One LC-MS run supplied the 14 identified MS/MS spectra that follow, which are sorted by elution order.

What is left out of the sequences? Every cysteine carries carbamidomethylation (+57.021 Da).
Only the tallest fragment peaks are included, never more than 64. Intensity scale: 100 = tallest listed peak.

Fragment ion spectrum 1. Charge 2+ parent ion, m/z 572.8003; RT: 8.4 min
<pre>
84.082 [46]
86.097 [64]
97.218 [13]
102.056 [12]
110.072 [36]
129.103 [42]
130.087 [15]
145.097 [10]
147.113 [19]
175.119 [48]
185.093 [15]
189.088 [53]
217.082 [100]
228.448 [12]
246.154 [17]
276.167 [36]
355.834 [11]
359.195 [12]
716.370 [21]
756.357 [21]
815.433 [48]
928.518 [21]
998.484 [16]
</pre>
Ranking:
1. SEIVSRNPDK, 0.99
Fragment ions: immonium K-NH3 at 84.082, immonium L/I at 86.097, immonium E at 102.056, y1-H2O at 129.103, y1-NH3 at 130.087, y1 at 147.113, a2 at 189.088, b2 at 217.082, y3 at 359.195, y6 at 716.370, y7 at 815.433, y8 at 928.518, b9 at 998.484

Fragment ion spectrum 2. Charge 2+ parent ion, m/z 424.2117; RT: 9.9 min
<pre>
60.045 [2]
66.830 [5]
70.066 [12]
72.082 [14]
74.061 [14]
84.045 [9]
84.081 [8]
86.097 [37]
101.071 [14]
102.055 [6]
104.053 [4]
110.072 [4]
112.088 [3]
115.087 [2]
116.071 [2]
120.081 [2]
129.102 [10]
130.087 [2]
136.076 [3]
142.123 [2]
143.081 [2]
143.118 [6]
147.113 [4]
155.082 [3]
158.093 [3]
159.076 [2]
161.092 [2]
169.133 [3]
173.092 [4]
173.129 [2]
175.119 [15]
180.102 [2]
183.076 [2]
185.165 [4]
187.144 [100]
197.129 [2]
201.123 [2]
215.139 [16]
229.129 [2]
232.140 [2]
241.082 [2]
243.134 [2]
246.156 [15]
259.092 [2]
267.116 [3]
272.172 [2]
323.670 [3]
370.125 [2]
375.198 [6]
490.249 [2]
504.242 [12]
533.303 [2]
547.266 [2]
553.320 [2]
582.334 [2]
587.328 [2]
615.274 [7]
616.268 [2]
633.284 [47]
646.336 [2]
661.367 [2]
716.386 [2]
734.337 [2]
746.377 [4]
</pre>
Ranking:
1. TLEEEAR, 0.99
Fragment ions: a1 at 74.061, immonium E-H2O at 84.045, immonium L/I at 86.097, immonium E at 102.055, immonium R-NH3 at 112.088, y1-NH3 at 158.093, y1 at 175.119, a2 at 187.144, b2-H2O at 197.129, b2 at 215.139, y2-NH3 at 229.129, int EE-H2O at 241.082, int LE at 243.134, y2 at 246.156, int EE at 259.092, y3 at 375.198, y4 at 504.242, y5-H2O at 615.274, y5 at 633.284

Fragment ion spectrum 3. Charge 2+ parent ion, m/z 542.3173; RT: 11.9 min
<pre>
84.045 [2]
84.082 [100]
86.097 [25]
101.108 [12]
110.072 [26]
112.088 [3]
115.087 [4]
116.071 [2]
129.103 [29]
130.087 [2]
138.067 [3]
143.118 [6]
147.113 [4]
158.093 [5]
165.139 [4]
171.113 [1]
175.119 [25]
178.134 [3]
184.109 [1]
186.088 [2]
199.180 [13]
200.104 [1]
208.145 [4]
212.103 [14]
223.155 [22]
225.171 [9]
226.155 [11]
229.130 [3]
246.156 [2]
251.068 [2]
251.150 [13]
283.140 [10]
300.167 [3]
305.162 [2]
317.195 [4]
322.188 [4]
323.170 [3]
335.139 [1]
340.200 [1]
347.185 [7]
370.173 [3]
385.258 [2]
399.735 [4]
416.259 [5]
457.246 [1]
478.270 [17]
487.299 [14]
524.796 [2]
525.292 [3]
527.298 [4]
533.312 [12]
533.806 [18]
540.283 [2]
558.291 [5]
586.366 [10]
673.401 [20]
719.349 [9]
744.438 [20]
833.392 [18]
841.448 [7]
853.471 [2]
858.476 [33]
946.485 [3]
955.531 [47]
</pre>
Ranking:
1. KPNASVAVAAR, 0.99
Fragment ions: immonium K-NH3 at 84.082, a1 at 101.108, immonium R-NH3 at 112.088, int VA-CO at 143.118, y1-NH3 at 158.093, int VA at 171.113, y1 at 175.119, int PN-CO at 184.109, int NA at 186.088, b2-H2O at 208.145, int PN at 212.103, b2 at 226.155, y2-NH3 at 229.130, y2 at 246.156, int PNA at 283.140, y3-NH3 at 300.167, y3 at 317.195, b3-H2O at 322.188, b3-NH3 at 323.170, b3 at 340.200, int PNAS at 370.173, y4 at 416.259, y10²⁺ at 478.270, y5 at 487.299, prec-H2O²⁺ at 533.312, prec-NH3²⁺ at 533.806, y6 at 586.366, y7 at 673.401, y8 at 744.438, y9-NH3 at 841.448, y9 at 858.476, y10 at 955.531

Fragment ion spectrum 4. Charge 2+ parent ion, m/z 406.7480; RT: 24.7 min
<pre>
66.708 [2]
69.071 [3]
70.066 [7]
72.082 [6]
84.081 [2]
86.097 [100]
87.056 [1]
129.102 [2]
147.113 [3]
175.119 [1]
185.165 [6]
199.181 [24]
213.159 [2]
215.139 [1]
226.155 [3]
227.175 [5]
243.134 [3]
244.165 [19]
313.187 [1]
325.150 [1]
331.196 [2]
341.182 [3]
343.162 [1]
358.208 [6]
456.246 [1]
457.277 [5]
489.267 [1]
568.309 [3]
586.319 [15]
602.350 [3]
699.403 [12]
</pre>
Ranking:
1. ILEVNPK, 0.99
Fragment ions: immonium P at 70.066, immonium V at 72.082, immonium K-NH3 at 84.081, immonium L/I at 86.097, immonium N at 87.056, y1-H2O at 129.102, y1 at 147.113, a2 at 199.181, int LE-CO at 215.139, y2-H2O at 226.155, b2 at 227.175, int LE at 243.134, y2 at 244.165, int EVN-H2O at 325.150, y3-NH3 at 341.182, int EVN at 343.162, y3 at 358.208, int LEVN at 456.246, y4 at 457.277, y5-H2O at 568.309, y5 at 586.319, y6 at 699.403

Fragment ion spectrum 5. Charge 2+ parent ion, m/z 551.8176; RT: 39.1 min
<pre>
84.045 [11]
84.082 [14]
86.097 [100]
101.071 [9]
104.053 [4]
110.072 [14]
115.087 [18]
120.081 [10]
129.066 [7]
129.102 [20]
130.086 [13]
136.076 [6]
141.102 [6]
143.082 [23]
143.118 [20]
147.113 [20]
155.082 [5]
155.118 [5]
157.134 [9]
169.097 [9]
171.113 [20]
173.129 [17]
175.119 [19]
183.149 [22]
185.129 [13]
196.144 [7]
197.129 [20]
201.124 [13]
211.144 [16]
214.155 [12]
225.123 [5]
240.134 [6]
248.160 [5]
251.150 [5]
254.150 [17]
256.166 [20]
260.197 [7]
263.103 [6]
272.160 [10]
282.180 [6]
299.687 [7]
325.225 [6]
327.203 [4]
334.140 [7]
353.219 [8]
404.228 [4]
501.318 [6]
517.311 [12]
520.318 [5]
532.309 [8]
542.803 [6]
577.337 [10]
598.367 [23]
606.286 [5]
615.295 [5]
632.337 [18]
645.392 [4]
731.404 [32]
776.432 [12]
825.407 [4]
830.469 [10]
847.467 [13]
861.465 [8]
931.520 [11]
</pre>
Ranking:
1. AALAAQGPYLK, 0.99
Fragment ions: immonium Q-NH3 at 84.045, immonium K-NH3 at 84.082, immonium L/I at 86.097, immonium Q at 101.071, a2 at 115.087, y1-H2O at 129.102, y1-NH3 at 130.086, immonium Y at 136.076, b2 at 143.082, y1 at 147.113, b3 at 256.166, y2 at 260.197, b4 at 327.203, y4 at 520.318, y5 at 577.337, y7 at 776.432, y8 at 847.467

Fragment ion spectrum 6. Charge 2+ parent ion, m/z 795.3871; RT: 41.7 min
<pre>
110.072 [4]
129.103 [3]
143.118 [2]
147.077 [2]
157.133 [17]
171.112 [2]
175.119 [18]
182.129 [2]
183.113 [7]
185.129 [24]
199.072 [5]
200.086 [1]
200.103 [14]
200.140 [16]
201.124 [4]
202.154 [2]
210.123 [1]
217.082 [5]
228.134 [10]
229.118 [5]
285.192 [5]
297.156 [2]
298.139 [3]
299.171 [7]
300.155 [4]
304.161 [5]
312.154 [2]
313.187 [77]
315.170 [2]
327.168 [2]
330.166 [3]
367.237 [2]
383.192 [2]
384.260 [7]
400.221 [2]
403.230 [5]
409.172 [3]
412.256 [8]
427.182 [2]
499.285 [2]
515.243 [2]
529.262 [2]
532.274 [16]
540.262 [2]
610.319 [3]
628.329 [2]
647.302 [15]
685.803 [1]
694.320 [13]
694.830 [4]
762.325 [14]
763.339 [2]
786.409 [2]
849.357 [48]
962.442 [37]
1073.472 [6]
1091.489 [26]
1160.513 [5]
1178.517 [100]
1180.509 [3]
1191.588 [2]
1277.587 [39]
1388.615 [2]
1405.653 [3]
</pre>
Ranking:
1. LAQVSELSDDEVER, 0.99
Fragment ions: a2 at 157.133, y1 at 175.119, int LS-H2O at 183.113, b2 at 185.129, int SE-H2O at 199.072, int AQ at 200.103, int QV-CO at 200.140, int LS at 201.124, int SE at 217.082, int QV at 228.134, int EV at 229.118, a3 at 285.192, int AQV at 299.171, y2 at 304.161, int SEL-H2O at 312.154, b3 at 313.187, int SEL at 330.166, a4 at 384.260, y3 at 403.230, b4 at 412.256, b5 at 499.285, y4-NH3 at 515.243, y4 at 532.274, b6-H2O at 610.319, b6 at 628.329, y5 at 647.302, y12-H2O²⁺ at 694.320, y6 at 762.325, y7 at 849.357, y8 at 962.442, y9-H2O at 1073.472, y9 at 1091.489, y10-H2O at 1160.513, y10 at 1178.517, y11 at 1277.587, y12-NH3 at 1388.615, y12 at 1405.653

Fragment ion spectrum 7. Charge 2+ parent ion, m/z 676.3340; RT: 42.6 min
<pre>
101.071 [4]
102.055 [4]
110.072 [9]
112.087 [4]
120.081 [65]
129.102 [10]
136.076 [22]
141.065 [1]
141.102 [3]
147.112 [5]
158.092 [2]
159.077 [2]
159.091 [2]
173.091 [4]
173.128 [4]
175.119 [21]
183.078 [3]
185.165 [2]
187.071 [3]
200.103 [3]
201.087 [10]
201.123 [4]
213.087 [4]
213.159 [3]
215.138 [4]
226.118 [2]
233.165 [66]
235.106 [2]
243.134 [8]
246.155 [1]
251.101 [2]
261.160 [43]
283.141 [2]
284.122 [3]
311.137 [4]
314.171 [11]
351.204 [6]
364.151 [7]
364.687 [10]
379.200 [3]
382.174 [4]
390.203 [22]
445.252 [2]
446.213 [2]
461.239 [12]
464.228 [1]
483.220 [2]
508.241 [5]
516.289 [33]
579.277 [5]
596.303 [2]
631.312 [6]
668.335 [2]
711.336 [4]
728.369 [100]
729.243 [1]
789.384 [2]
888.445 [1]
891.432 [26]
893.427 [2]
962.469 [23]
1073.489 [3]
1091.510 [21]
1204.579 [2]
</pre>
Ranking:
1. FLEAYPDAAQAR, 0.99
Fragment ions: immonium Q at 101.071, immonium E at 102.055, immonium R-NH3 at 112.087, immonium F at 120.081, immonium Y at 136.076, y1-NH3 at 158.092, int DA-CO at 159.077, int EA-CO at 173.091, y1 at 175.119, int EA-H2O at 183.078, int DA at 187.071, int AQ at 200.103, int EA at 201.087, int PD at 213.087, int LE-CO at 215.138, a2 at 233.165, int AY at 235.106, int LE at 243.134, y2 at 246.155, b2 at 261.160, int PDA at 284.122, int LEA at 314.171, int EAY at 364.151, y7²⁺ at 364.687, b3 at 390.203, y4 at 445.252, b4 at 461.239, int PDAAQ at 483.220, y5 at 516.289, y6 at 631.312, y7-NH3 at 711.336, y7 at 728.369, y8 at 891.432, y9 at 962.469, y10 at 1091.510

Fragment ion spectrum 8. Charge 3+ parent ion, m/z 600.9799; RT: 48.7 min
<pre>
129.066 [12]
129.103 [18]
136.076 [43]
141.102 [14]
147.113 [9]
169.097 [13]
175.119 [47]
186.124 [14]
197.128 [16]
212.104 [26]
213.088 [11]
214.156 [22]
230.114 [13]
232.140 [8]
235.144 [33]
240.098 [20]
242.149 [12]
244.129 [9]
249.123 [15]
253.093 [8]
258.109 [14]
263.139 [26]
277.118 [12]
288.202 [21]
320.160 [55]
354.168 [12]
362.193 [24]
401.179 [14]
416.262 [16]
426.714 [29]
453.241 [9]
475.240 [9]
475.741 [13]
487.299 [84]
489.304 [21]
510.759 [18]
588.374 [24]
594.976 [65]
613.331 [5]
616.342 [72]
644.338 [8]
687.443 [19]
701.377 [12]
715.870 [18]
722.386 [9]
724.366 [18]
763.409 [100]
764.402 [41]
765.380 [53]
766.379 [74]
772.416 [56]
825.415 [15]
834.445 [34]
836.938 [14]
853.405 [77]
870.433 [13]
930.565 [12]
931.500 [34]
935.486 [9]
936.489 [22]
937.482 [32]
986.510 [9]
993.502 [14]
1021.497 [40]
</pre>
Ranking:
1. QELVRDEPAFEAQIR, 0.99
Fragment ions: int PA-CO at 141.102, int PA at 169.097, y1 at 175.119, int QI-CO at 214.156, a2 at 230.114, b2-H2O at 240.098, int QI at 242.149, int FE-CO at 249.123, b2 at 258.109, int FE at 277.118, y2 at 288.202, b3-NH3 at 354.168, b6-H2O²⁺ at 362.193, int RDE at 401.179, y3 at 416.262, b7-H2O²⁺ at 426.714, b8-H2O²⁺ at 475.240, y4 at 487.299, b9-H2O²⁺ at 510.759, prec-H2O³⁺ at 594.976, y5 at 616.342, y12²⁺ at 715.870, b6-NH3 at 724.366, y6 at 763.409, y13²⁺ at 772.416, y7 at 834.445, y14²⁺ at 836.938, b7-NH3 at 853.405, b7 at 870.433, y8 at 931.500, b9-NH3 at 1021.497

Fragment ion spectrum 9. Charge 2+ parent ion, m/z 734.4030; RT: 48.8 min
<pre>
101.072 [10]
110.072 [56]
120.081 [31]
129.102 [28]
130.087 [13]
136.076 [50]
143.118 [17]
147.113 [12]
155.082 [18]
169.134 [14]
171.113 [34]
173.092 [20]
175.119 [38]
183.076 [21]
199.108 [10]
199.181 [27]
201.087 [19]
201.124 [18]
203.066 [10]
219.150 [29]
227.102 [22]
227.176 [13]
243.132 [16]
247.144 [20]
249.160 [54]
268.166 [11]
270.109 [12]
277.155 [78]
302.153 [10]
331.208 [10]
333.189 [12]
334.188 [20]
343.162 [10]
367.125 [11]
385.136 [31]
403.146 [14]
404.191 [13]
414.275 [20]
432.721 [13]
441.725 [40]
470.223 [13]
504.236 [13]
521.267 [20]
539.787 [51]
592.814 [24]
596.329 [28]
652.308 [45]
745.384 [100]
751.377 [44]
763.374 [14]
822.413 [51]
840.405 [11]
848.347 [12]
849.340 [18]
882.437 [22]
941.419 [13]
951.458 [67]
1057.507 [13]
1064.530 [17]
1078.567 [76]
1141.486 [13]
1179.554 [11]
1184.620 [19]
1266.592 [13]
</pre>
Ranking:
1. YLLPVHPSTEGVR, 0.99
Fragment ions: immonium H at 110.072, immonium Y at 136.076, y1 at 175.119, a2 at 249.160, b2 at 277.155, y3 at 331.208, int PVH at 334.188, y8-H2O²⁺ at 432.721, y8²⁺ at 441.725, y10²⁺ at 539.787, y11²⁺ at 596.329, y7 at 745.384, y8 at 882.437, y10 at 1078.567

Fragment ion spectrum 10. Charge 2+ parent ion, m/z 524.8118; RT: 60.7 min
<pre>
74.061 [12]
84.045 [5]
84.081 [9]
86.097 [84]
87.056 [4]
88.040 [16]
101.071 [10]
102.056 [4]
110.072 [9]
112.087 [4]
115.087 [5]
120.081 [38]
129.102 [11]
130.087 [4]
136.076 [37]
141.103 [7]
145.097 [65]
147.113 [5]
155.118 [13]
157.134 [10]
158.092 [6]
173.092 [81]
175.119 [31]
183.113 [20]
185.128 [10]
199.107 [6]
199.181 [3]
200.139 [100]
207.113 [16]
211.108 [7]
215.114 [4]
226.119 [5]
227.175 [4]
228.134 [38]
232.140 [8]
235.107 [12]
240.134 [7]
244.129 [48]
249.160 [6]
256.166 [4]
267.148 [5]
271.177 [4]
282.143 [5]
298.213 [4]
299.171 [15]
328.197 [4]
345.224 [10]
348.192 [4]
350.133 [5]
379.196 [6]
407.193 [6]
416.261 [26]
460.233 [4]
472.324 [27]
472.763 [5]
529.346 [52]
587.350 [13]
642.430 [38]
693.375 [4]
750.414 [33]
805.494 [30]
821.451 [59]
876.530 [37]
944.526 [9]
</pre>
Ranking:
1. TAAYILAIGR, 0.99
Fragment ions: a1 at 74.061, immonium L/I at 86.097, immonium R-NH3 at 112.087, immonium Y at 136.076, a2 at 145.097, int LA-CO at 157.134, y1-NH3 at 158.092, b2 at 173.092, y1 at 175.119, int LA at 185.128, int IL-CO at 199.181, int AY-CO at 207.113, y2-NH3 at 215.114, b3-H2O at 226.119, int IL at 227.175, y2 at 232.140, int AY at 235.107, b3 at 244.129, int ILA at 298.213, y3-NH3 at 328.197, y3 at 345.224, int AYI at 348.192, a4 at 379.196, b4 at 407.193, y4 at 416.261, y5 at 529.346, y6 at 642.430, y7 at 805.494, y8 at 876.530
Apparently also in the isolation window: NLAYDALLR, charge 2, m/z 524.79; its peaks: b2 at 228.134, b3 at 299.171, y4 at 472.324, y5 at 587.350, y6 at 750.414, y7 at 821.451

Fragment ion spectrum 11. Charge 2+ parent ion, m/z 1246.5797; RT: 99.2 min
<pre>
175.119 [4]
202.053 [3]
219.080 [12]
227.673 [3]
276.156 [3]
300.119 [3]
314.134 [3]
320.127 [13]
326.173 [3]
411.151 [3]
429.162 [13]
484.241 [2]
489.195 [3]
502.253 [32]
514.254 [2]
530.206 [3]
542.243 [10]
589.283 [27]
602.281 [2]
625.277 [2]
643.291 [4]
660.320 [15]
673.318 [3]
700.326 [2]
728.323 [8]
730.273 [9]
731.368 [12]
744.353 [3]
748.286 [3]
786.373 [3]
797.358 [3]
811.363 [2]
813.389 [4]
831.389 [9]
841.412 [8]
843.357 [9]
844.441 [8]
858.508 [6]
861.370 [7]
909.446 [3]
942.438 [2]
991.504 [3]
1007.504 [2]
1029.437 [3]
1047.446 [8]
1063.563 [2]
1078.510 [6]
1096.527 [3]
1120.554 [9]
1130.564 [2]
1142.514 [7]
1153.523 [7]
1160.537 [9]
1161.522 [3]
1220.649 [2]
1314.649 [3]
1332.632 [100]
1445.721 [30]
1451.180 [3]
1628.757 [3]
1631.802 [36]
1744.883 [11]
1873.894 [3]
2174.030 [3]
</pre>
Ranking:
1. AM(+15.99)TPDSEIWLPDEFLAASPEEK, 0.99
Fragment ions: b2 at 219.080, y2 at 276.156, int PDS at 300.119, int TPD at 314.134, b3 at 320.127, int LPD at 326.173, int PDSE at 429.162, y4-H2O at 484.241, int PDEF at 489.195, y4 at 502.253, int PDSEI at 542.243, y5 at 589.283, int PDEFL at 602.281, y6-NH3 at 643.291, y6 at 660.320, int PDEFLA at 673.318, int PDSEIW at 728.323, b7-H2O at 730.273, y7 at 731.368, b7 at 748.286, b8-H2O at 843.357, y8 at 844.441, b8 at 861.370, y9 at 991.504, b9-H2O at 1029.437, b9 at 1047.446, y19-NH3²⁺ at 1078.510, b10-CH4SO at 1096.527, y10 at 1120.554, b10-H2O at 1142.514, b10 at 1160.537, y12 at 1332.632, y13 at 1445.721, y14 at 1631.802, y15 at 1744.883

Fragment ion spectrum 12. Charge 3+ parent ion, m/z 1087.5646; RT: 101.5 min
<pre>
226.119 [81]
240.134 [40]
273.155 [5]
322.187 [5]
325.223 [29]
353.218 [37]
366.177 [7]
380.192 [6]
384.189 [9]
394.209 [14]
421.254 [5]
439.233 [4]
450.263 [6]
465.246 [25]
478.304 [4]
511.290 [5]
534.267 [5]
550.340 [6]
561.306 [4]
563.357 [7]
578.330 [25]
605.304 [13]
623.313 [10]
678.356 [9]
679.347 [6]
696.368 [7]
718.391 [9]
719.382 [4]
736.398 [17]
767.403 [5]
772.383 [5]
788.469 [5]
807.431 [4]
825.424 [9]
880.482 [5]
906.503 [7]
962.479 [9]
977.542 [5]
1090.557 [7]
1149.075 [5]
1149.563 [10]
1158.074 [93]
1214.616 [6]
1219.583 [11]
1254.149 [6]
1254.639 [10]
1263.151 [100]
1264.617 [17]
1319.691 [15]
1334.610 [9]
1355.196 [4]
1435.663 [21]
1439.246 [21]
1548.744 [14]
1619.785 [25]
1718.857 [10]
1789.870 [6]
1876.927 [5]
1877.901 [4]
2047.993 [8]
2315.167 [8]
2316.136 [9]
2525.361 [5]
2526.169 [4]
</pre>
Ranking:
1. SAPQPAAIPLPGLGNSAVALTDEQHFQEVFR, 0.99
Fragment ions: int PQ at 226.119, int PAA at 240.134, y2 at 322.187, int PAAI at 353.218, b4-H2O at 366.177, b4 at 384.189, int APQP at 394.209, y3 at 421.254, int PGLGN at 439.233, int PQPAA at 465.246, int PLPGL at 478.304, b6-H2O at 534.267, int PAAIPL at 563.357, int PQPAAI at 578.330, b7-H2O at 605.304, b7 at 623.313, y5 at 678.356, b8-H2O at 718.391, b8-NH3 at 719.382, b8 at 736.398, y6 at 825.424, y7 at 962.479, y8 at 1090.557, y21-H2O²⁺ at 1149.075, y21-NH3²⁺ at 1149.563, y21²⁺ at 1158.074, y22²⁺ at 1214.616, y9 at 1219.583, y23-H2O²⁺ at 1254.149, y23-NH3²⁺ at 1254.639, y23²⁺ at 1263.151, y24²⁺ at 1319.691, y10 at 1334.610, y25²⁺ at 1355.196, y11 at 1435.663, y27²⁺ at 1439.246, y12 at 1548.744, y13 at 1619.785, y14 at 1718.857, y15 at 1789.870, y16 at 1876.927, y18 at 2047.993, y21 at 2315.167

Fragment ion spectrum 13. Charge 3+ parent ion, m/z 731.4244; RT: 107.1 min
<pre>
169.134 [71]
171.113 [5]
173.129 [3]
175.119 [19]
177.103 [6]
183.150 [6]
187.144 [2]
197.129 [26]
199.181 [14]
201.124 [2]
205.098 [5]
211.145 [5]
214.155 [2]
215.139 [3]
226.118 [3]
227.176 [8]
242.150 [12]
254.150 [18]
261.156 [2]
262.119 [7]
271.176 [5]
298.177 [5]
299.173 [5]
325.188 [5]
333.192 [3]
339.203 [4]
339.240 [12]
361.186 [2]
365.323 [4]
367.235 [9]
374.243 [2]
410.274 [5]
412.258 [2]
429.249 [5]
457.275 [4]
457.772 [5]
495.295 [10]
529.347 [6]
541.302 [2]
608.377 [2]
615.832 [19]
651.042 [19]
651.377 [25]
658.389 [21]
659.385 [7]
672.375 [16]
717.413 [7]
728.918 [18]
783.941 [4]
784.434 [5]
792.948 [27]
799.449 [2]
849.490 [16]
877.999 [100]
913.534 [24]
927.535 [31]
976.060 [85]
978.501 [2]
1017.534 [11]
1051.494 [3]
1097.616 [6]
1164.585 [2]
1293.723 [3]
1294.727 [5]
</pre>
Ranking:
1. AGLPVGLQILGRPFDEAGLLR, 0.99
Fragment ions: int PV-CO at 169.134, int GL at 171.113, y1 at 175.119, int LP-CO at 183.150, int PV at 197.129, int LP at 211.145, a3 at 214.155, b3 at 242.150, int PVG at 254.150, y2-NH3 at 271.176, int GLQ at 299.173, b4 at 339.203, int GLPV at 367.235, int GLQI at 412.258, b6 at 495.295, y5 at 529.347, b7 at 608.377, y11²⁺ at 615.832, y18³⁺ at 651.042, y18³⁺ M+1 at 651.377, y6 at 658.389, y12²⁺ at 672.375, y13²⁺ at 728.918, y14-H2O²⁺ at 783.941, y14-NH3²⁺ at 784.434, y14²⁺ at 792.948, y15²⁺ at 849.490, y16²⁺ at 877.999, y17²⁺ at 927.535, y18²⁺ at 976.060, y9 at 1017.534
Apparently also in the isolation window: LIMQYASENLIPVTLELGGK, charge 3, m/z 730.40; its peaks: b2 at 227.176, y3 at 261.156, y4 at 374.243, y7 at 717.413, y9 at 913.534

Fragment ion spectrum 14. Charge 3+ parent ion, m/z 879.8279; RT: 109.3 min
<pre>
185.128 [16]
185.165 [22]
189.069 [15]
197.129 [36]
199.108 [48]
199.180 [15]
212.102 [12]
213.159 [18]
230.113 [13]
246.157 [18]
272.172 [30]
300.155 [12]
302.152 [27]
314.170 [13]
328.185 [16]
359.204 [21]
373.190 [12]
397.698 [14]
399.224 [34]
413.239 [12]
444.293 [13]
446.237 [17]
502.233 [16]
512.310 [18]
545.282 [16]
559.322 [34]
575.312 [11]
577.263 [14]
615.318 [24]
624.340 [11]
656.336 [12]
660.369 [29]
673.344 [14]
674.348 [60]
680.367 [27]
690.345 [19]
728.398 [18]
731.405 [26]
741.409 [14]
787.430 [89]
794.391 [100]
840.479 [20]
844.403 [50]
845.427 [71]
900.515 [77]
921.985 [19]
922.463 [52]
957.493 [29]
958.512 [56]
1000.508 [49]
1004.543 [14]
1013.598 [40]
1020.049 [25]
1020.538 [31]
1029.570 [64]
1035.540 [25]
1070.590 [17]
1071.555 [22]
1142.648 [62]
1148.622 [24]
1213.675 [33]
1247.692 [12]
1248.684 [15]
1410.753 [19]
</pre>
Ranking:
1. IVDAITQVAQQTNLLALNATIEAAR, 0.99
Fragment ions: a2 at 185.165, b2 at 213.159, y2 at 246.157, int DAI at 300.155, int IEA at 314.170, b3 at 328.185, b4 at 399.224, y4 at 446.237, b5 at 512.310, y5 at 559.322, y6 at 660.369, y7 at 731.405, b7 at 741.409, b8 at 840.479, y19-NH3²⁺ at 1004.543, y10 at 1029.570, y11 at 1142.648

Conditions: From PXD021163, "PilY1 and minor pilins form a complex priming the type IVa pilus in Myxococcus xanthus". The biological material was derived from Myxococcus xanthus DK 1622. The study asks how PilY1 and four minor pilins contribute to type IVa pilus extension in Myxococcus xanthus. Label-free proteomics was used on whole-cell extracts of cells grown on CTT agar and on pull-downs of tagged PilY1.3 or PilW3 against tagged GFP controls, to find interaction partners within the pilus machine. Sample details: strain: DK1622 derivative. Digestion of the proteins employed trypsin. Instrument of acquisition: Q Exactive.